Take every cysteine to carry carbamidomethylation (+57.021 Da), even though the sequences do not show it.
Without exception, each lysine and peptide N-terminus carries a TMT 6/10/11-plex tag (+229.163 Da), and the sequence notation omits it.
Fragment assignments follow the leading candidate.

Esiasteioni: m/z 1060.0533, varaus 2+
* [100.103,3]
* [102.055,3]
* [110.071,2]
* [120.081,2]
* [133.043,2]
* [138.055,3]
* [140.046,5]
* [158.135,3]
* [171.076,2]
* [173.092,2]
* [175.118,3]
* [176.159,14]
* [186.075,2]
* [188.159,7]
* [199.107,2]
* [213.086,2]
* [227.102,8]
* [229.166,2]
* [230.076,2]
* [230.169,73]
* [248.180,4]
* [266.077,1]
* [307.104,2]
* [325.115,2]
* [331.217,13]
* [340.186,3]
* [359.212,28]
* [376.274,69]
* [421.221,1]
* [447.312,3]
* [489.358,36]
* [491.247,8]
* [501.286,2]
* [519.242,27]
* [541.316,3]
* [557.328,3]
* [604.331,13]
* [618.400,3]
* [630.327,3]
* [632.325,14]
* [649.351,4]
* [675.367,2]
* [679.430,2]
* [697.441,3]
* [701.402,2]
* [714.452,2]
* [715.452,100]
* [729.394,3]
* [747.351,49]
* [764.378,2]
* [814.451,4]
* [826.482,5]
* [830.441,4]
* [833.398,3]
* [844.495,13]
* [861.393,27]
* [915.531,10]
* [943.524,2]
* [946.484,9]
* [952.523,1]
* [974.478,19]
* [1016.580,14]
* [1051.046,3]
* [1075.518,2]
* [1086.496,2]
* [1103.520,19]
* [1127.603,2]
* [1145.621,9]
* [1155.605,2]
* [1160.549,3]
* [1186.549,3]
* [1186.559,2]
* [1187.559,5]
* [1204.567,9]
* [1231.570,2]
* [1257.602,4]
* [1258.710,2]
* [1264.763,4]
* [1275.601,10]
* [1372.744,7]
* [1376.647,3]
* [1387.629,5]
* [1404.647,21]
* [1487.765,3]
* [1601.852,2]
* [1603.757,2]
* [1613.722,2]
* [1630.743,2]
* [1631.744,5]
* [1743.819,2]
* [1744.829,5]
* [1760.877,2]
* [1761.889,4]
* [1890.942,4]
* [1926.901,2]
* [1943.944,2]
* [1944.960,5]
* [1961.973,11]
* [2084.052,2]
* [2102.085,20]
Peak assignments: 376.274 (y1 +K) | 715.452 (y4 +ELP) | 1145.621 (y8) | 1258.710 (y9 +L) | 1372.744 (y10 +N) | 747.351 (b4) | 861.393 (b5 +N) | 974.478 (b6 +L) | 1103.520 (b7 +E) | 1160.549 (b8 +G) | 1404.647 (b10 +IM) | 1743.819 (b13 +ELP) | 697.441 (y4-H2O) | 1086.496 (b7-NH3) | 1387.629 (b10-NH3) | 833.398 (a5) | 946.484 (a6) | 1075.518 (a7) | 1051.046 (precursor-H2O²⁺) | 340.186 (internal-ELP) | 102.055 (Imm-E) | 230.169 (cleaved tag)
Possible sequences:
* DSEWNLEGIMELPK | 50%
* DSEWNLEGIMEPLK | 15%
* none of these | 35%

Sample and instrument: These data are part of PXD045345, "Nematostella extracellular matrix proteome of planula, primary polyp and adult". The material is from Nematostella vectensis. Experimental condition: material: decellularized mesoglea (extracellular matrix). The peptides result from digestion with trypsin. What were the spectra measured on? Q Exactive.